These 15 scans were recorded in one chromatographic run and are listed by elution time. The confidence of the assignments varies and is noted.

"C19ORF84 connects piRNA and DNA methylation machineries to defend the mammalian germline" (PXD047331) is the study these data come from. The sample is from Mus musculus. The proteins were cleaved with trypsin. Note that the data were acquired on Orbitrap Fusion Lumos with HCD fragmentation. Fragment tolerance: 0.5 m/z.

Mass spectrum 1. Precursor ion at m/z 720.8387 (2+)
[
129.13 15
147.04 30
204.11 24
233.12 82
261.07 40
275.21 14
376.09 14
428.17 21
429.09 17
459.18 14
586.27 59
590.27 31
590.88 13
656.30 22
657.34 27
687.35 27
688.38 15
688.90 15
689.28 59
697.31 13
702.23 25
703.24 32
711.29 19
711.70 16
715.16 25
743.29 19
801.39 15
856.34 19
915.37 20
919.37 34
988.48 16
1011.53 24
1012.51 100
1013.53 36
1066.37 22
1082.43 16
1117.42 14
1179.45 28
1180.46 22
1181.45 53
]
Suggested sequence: LFAC[+57.0215]M[+15.9949]NPATDVGK at M+1
Confidence in the match: 0.99
Calculated mass: 1438.6585 Da | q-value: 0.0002
Fragment annotation: 147.04 (y1), 204.11 (y2), 590.27 (y6), 687.35 (y7), 801.39 (y8), 1179.45 (y11), 261.07 (b2), 129.13 (y1-H2O), 233.12 (a2), 711.29 (precursor-H2O 2+), 688.38 (y7 isotope), 1180.46 (y11 isotope)

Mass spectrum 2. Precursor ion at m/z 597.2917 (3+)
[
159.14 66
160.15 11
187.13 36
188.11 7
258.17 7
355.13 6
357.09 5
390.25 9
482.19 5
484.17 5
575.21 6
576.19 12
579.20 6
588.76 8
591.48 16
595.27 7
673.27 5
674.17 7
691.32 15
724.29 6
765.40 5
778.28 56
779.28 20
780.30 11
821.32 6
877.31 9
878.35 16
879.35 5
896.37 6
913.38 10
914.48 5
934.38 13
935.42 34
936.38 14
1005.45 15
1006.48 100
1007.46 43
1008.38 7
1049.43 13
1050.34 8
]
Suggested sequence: QKELLEN[+0.9840]GVSDGEWGK
Confidence in the match: 0.80
Fragment annotation: 390.25 (y3), 576.19 (y5), 691.32 (y6), 778.28 (y7), 877.31 (y8), 934.38 (y9), 1049.43 (y10), 913.38 (b8), 673.27 (y6-H2O), 674.17 (y6-NH3), 482.19 (b4-NH3), 595.27 (b5-NH3), 724.29 (b6-NH3), 896.37 (b8-NH3), 591.48 (precursor-H2O 3+), 159.14 (imm W), 779.28 (y7 isotope), 914.48 (b8 isotope), 1050.34 (y10 isotope)

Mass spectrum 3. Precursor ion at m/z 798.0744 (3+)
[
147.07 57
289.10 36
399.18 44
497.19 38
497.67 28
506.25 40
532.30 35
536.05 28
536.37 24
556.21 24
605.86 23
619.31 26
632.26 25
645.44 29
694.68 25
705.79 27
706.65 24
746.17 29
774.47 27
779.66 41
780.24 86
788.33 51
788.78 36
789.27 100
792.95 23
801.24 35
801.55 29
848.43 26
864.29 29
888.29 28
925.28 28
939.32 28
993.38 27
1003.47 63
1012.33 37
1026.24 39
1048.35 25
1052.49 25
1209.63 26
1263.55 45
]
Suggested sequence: NPKPSSETSTVLM[+15.9949]SDGVLSQAVK at M+1
Confidence in the match: 0.90
Calculated mass: 2390.1999 Da | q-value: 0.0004
Fragment annotation: 147.07 (y1), 532.30 (y5), 645.44 (y6), 801.24 (y8), 1003.47 (y10), 1263.55 (y12), 632.26 (y12 2+), 1026.24 (y20 2+), 694.68 (b13 2+), 1012.33 (b10-NH3), 556.21 (b11-NH3 2+ or b11-H2O 2+)

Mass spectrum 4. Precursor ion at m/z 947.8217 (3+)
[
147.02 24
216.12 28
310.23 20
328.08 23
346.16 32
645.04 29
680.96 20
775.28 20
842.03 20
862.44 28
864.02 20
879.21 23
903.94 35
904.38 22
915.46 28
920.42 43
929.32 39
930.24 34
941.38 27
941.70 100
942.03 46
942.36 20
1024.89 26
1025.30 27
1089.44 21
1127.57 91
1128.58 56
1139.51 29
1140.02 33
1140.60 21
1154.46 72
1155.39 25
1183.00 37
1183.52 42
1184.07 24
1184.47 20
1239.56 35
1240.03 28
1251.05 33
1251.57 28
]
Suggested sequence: QSM[+15.9949]LSTQNQYSTLSKPAALTGTLEVR at M+1
Confidence in the match: 0.90
Calculated mass: 2839.4386 Da | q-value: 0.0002
Fragment annotation: 1127.57 (y11), 903.94 (y17 2+), 1025.30 (y19 2+), 1089.44 (y20 2+), 1140.02 (y21 2+), 1183.52 (y22 2+), 1239.56 (y23 2+), 216.12 (b2), 346.16 (b3-NH3), 775.28 (y7 or b7-NH3), 1128.58 (y11 isotope)

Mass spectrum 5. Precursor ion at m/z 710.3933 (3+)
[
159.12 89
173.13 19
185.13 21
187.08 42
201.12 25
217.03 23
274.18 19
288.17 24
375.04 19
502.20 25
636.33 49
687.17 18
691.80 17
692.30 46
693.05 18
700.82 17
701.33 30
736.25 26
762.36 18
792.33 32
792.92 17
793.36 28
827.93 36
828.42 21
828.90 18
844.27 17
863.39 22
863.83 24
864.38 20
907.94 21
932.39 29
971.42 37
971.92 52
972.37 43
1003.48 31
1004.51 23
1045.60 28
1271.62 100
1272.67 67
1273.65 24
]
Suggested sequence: SVSEAALAQPEGLLGTDTLKK at M+1
Confidence in the match: 0.90
Calculated mass: 2127.1423 Da | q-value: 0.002
Fragment annotation: 762.36 (y7), 1045.60 (y10), 1271.62 (y12), 636.33 (y12 2+), 700.82 (y13 2+), 736.25 (y14 2+), 792.33 (y15 2+), 827.93 (y16 2+), 863.83 (y17 2+), 971.92 (y19 2+), 187.08 (b2), 274.18 (b3), 159.12 (a2), 701.33 (a8), 1272.67 (y12 isotope)

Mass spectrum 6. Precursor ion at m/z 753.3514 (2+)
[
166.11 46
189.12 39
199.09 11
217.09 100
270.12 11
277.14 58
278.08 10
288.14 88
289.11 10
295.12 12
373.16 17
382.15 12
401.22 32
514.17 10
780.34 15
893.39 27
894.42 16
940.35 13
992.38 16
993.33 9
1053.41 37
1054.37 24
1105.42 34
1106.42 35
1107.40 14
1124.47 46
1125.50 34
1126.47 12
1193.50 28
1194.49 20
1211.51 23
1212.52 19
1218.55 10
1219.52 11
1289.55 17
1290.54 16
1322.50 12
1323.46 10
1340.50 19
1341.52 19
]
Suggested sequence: SEAIIEHLC[+57.0215]ASEF
Confidence in the match: 0.99
Calculated mass: 1504.6868 Da | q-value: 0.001
Fragment annotation: 166.11 (y1), 295.12 (y2), 382.15 (y3), 992.38 (y8), 1105.42 (y9), 1218.55 (y10), 1289.55 (y11), 217.09 (b2), 288.14 (b3), 401.22 (b4), 514.17 (b5), 780.34 (b7), 893.39 (b8), 1053.41 (b9), 1124.47 (b10), 1211.51 (b11), 1340.50 (b12), 199.09 (b2-H2O), 270.12 (b3-H2O), 1106.42 (b10-H2O), 1193.50 (b11-H2O), 1322.50 (b12-H2O), 189.12 (a2), 373.16 (a4), 894.42 (b8 isotope), 993.33 (y8 isotope), 1054.37 (b9 isotope), 1107.40 (b10-H2O isotope), 1125.50 (b10 isotope), 1194.49 (b11-H2O isotope), 1212.52 (b11 isotope), 1290.54 (y11 isotope), 1323.46 (b12-H2O isotope), 1341.52 (b12 isotope)

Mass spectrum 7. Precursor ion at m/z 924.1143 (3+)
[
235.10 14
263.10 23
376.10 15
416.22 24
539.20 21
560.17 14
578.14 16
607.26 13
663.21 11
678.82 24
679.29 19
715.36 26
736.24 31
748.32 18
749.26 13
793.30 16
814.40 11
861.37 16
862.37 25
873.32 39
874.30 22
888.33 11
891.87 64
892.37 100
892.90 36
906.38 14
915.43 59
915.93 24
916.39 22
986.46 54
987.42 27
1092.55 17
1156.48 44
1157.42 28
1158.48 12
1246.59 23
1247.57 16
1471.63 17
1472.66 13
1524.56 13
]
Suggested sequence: AC[+57.0215]HGLPLIN[+0.9840]GQSC[+57.0215]DPYATVSLVGPSR
Confidence in the match: 0.75
Lower-ranked matches: AC[+57.0215]HGLPLINGQ[+0.9840]SC[+57.0215]DPYATVSLVGPSR, 0.05
These differ only in where the modification sits.
Fragment annotation for the first candidate: 416.22 (y4), 715.36 (y7), 814.40 (y8), 915.43 (y9), 986.46 (y10), 1246.59 (y12), 539.20 (b5), 862.37 (b8), 1524.56 (b14), 888.33 (y17-H2O 2+), 987.42 (y10 isotope), 1247.57 (y12 isotope)

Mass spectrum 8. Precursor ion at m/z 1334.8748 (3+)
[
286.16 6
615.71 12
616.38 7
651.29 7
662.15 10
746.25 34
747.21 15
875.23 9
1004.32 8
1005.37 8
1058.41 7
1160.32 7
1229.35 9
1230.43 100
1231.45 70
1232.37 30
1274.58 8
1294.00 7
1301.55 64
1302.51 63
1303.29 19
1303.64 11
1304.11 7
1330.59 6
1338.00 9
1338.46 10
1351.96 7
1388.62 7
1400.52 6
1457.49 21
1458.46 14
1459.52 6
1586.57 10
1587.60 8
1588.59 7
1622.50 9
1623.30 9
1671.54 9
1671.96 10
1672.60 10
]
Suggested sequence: ADVSC[+57.0215]EPLEEVEKC[+57.0215]SDS[+79.9663]QSWEGVAPEEEPC[+57.0215]AENR
Confidence in the match: 0.30
Lower-ranked matches: ADVSC[+57.0215]EPLEEVEKC[+57.0215]S[+79.9663]DSQSWEGVAPEEEPC[+57.0215]AENR, 0.30; ADVSC[+57.0215]EPLEEVEKC[+57.0215]SDSQS[+79.9663]WEGVAPEEEPC[+57.0215]AENR, 0.25
These differ only in where the modification sits.
Fragment annotation for the first candidate: 746.25 (y6), 875.23 (y7), 1004.32 (y8), 1230.43 (y10), 615.71 (y10 2+), 1301.55 (y11), 651.29 (y11 2+), 1400.52 (y12), 1457.49 (y13), 1586.57 (y14), 1622.50 (y27 2+), 1671.54 (y28 2+), 286.16 (b3), 662.15 (b6), 1229.35 (b11), 1351.96 (b23 2+), 1160.32 (b20-H3PO4 2+), 1338.00 (b24-H3PO4 2+), 1330.59 (a12), 747.21 (y6 isotope), 1231.45 (y10 isotope), 1458.46 (y13 isotope), 1587.60 (y14 isotope)

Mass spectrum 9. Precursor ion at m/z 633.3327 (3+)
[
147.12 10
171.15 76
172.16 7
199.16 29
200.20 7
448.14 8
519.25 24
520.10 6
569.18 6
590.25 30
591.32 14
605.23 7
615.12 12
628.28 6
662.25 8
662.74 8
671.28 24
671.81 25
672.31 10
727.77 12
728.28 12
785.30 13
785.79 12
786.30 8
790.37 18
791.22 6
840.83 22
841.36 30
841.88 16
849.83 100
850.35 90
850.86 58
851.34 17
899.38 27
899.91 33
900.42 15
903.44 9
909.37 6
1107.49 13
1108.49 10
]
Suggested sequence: unidentified

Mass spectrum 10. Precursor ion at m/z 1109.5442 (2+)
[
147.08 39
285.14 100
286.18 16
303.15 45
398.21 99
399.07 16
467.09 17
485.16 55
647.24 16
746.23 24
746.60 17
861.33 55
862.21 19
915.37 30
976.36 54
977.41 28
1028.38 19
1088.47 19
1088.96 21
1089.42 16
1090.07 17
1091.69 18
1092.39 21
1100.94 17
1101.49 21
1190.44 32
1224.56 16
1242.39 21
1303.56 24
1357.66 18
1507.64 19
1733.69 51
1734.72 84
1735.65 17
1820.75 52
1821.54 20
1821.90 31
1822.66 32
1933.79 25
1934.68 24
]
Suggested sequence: FHISPEGFLTIN[+0.9840]DVGTADAGR
Confidence in the match: 0.99
Calculated mass: 2217.0702 Da | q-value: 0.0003
Fragment annotation: 303.15 (y3), 647.24 (y7), 746.23 (y8), 861.33 (y9), 976.36 (y10), 1089.42 (y11), 1190.44 (y12), 1303.56 (y13), 1507.64 (y15), 1733.69 (y17), 1820.75 (y18), 1933.79 (y19), 285.14 (b2), 398.21 (b3), 485.16 (b4), 915.37 (b8), 1028.38 (b9), 1357.66 (b12), 467.09 (b4-H2O), 1224.56 (b11-H2O), 399.07 (b3 isotope), 862.21 (y9 isotope), 977.41 (y10 isotope), 1934.68 (y19 isotope)

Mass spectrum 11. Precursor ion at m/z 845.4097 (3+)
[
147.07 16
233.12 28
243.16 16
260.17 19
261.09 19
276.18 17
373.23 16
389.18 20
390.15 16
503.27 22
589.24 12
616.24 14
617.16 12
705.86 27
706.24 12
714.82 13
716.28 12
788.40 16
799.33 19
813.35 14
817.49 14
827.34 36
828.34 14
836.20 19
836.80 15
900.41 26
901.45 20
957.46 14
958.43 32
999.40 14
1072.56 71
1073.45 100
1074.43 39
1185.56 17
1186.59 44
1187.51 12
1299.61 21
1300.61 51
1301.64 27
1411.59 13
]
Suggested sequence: not identified

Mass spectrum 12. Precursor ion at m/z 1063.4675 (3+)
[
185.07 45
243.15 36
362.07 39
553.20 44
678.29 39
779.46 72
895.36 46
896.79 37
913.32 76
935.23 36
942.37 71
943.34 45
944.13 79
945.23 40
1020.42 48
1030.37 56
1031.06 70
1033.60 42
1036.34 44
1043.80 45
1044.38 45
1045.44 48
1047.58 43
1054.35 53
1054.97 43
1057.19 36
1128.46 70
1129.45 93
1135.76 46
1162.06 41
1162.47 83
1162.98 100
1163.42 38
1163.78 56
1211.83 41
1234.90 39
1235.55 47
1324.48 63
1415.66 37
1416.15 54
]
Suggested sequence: M[+15.9949]DVFYLQPEC[+57.0215]SSSTDSPVWYTSTSLDR at M+1
Confidence in the match: 0.90
Calculated mass: 3186.3798 Da | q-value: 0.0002
Fragment annotation: 678.29 (y6), 779.46 (y7), 942.37 (y8), 1128.46 (y9), 1324.48 (y11), 362.07 (b3), 913.32 (b7), 1030.37 (b18 2+), 895.36 (b7-H2O), 1057.19 (precursor-H2O 3+), 943.34 (y8 isotope)

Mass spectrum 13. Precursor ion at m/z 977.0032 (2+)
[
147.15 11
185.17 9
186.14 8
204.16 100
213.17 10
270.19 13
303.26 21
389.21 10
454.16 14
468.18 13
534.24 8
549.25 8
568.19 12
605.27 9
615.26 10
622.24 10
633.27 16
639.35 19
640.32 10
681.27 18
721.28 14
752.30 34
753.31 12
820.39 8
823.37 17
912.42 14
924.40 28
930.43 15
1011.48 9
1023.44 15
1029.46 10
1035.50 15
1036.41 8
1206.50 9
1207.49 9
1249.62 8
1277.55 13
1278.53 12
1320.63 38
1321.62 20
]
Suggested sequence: VLGFSEPTVVTAALNC[+47.9847]VGK
Confidence in the match: 0.90
Calculated mass: 1951.9925 Da
Fragment annotation: 147.15 (y1), 204.16 (y2), 303.26 (y3), 454.16 (y4), 568.19 (y5), 681.27 (y6), 752.30 (y7), 823.37 (y8), 924.40 (y9), 1023.44 (y10), 1320.63 (y13), 213.17 (b2), 270.19 (b3), 633.27 (b6), 930.43 (b9), 1029.46 (b10), 1206.50 (y12-NH3), 615.26 (b6-H2O), 912.42 (b9-H2O), 1011.48 (b10-H2O), 185.17 (a2), 389.21 (a4), 605.27 (a6), 753.31 (y7 isotope), 1207.49 (y12-NH3 isotope), 1321.62 (y13 isotope)

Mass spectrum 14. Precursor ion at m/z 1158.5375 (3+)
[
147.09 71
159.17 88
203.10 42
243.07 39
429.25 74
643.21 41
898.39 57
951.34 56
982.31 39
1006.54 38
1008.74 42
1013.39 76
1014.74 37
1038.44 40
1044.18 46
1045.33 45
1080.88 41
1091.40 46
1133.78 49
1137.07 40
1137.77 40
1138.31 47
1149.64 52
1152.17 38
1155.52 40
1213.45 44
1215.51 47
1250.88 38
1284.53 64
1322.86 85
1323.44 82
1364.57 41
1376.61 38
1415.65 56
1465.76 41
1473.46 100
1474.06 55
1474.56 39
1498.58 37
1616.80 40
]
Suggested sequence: LEWVDGEPTEAEKEFWELASLDC[+57.0215]YNNLSK at M+1
Confidence in the match: 0.90
Calculated mass: 3471.5817 Da | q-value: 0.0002
Fragment annotation: 147.09 (y1), 898.39 (y7), 1013.39 (y8), 1213.45 (y10), 1284.53 (y11), 1322.86 (y22 2+), 1415.65 (y24 2+), 1473.46 (y25 2+), 243.07 (b2), 429.25 (b3), 643.21 (b5), 1038.44 (b17 2+), 1152.17 (precursor-H2O 3+), 159.17 (imm W)

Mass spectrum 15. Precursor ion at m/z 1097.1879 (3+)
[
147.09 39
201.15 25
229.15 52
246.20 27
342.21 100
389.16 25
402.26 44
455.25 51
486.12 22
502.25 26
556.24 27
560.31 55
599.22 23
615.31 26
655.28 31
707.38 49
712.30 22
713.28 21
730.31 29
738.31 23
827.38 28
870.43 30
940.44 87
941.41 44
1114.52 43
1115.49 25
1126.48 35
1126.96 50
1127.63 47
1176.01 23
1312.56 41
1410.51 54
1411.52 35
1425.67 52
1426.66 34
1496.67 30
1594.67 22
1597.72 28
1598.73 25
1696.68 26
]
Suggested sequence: DILLC[+57.0215]DPIPLDTEVTALS[+79.9663]EDEYFSAGVVK
Confidence in the match: 0.90
Calculated mass: 3288.5401 Da | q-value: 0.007
Fragment annotation: 147.09 (y1), 246.20 (y2), 402.26 (y4), 560.31 (y6), 707.38 (y7), 870.43 (y8), 1114.52 (y10), 1410.51 (y12), 1594.67 (y14), 1126.96 (y20 2+), 1176.01 (y21 2+), 229.15 (b2), 342.21 (b3), 455.25 (b4), 615.31 (b5), 730.31 (b6), 827.38 (b7), 1312.56 (y12-H3PO4), 1496.67 (y14-H3PO4), 1597.72 (y15-H3PO4), 712.30 (b6-H2O), 201.15 (a2), 940.44 (b8 or b17 2+), 1425.67 (y13-H3PO4 or y26-H3PO4 2+), 1115.49 (y10 isotope), 1411.52 (y12 isotope), 1598.73 (y15-H3PO4 isotope)